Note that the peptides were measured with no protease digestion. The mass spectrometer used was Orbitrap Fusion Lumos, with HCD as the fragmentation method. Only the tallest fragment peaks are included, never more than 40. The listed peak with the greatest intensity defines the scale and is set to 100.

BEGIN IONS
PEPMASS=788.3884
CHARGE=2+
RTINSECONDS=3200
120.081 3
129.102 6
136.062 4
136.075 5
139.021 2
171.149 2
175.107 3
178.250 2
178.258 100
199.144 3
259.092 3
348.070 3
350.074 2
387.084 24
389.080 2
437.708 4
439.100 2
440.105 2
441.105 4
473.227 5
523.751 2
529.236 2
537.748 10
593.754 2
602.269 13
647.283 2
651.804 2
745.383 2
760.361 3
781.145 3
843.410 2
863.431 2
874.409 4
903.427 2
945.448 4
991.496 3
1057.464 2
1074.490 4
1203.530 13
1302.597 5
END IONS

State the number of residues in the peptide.
It contains 15 residues.

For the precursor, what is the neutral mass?
1574.762 Da; that is (m/z − 1.00728) times 2.

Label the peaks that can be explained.
1203.530 b11+ | 602.269 b11++ | 537.748 b10++ | 473.227 b9++ | 1302.597 b12+ | 874.409 b8+ | 437.708 b8++ | 945.448 b9+ | 1074.490 b10+ | 760.361 b7+ | 175.107 y2+ | 529.236 b10-NH3++ | 647.283 b6+ | 593.754 b11-NH3++ | 651.804 b12++ | 1057.464 b10-NH3+

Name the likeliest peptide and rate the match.
NGEKMSINAEEVVVG (prob. 0.99)

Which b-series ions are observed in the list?
b6, b7, b8, b9, b10, b11 and b12.

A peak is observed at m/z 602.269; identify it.
Identity of m/z 602.269: b11++ - the first 11 residues (NGEKMSINAEE), charge 2+.

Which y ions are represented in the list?
y2.

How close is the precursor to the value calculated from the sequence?
Theory gives m/z 788.3878; the error is then +0.8 ppm.